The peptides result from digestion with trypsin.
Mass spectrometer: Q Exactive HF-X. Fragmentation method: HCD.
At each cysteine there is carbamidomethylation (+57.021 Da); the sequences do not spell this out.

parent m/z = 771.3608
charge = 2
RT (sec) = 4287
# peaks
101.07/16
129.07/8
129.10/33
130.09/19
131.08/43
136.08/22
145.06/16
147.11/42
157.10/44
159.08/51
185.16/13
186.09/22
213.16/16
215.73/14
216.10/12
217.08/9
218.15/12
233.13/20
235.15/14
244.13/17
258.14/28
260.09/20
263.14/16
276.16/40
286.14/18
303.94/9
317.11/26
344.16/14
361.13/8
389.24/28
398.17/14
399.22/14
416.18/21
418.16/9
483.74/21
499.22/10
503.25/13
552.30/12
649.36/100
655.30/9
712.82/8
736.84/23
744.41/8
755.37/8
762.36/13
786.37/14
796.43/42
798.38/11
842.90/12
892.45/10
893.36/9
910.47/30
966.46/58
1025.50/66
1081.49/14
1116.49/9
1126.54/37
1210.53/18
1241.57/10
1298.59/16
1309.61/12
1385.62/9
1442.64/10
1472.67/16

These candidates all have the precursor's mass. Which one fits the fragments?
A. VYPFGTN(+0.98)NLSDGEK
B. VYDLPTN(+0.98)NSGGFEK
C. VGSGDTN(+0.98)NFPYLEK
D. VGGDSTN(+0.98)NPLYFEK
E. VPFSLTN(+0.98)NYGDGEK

C

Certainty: 0.95
Marked peaks:
a2: 129.10
y1-NH3: 130.09
imm Y: 136.08
internal-GS: 145.06
y1: 147.11
b2: 157.10
internal-DT: 217.08
b3: 244.13
y2-H2O: 258.14
internal-SGD: 260.09
y2: 276.16
internal-GSGD: 317.11
internal-SGDT: 361.13
y3: 389.24
b5-H2O: 398.17
b5: 416.18
b6-H2O: 499.22
internal-PYLE: 503.25
y4: 552.30
y5: 649.36
y13-H2O^2+: 712.82
precursor-H2O^2+: 762.36
y6: 796.43
y7-H2O: 892.45
y7: 910.47
y8: 1025.50
y9: 1126.54
y10: 1241.57
y11: 1298.59
y12: 1385.62
y13: 1442.64